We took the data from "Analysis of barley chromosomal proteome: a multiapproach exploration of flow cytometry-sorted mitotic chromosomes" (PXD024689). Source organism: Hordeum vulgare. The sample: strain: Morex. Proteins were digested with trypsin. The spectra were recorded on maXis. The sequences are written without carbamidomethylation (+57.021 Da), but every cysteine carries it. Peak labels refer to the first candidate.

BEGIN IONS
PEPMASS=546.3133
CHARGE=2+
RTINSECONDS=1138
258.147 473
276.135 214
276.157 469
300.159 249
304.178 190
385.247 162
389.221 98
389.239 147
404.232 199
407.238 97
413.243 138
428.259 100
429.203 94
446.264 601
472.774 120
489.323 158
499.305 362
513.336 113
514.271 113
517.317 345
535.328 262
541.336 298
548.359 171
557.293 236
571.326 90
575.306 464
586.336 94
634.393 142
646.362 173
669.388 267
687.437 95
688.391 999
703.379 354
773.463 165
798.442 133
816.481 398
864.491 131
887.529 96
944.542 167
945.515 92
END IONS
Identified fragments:
y6 688.391
y4 446.264
y2-18 258.147
y2 276.157
y5 575.306
y7 816.481
b5-18 499.305
b7 703.379
b5 517.317
internal LEG 300.159
y5-18 557.293
b3 276.135
b4 404.232
b6 646.362
y9 944.542
a5 489.323
y3 389.239
internal LEGI 413.243
b8-18 798.442
y9^2+ 472.774
y4-18 428.259
y8 887.529
internal EGIE 429.203
b9 945.515
Potential peptides:
1. FGAKLEGIEK	99%
Calculated monoisotopic mass: 1090.6023 Da
Matched intensity: 73%
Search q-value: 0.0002
Precursor neutral mass: 1090.612 Da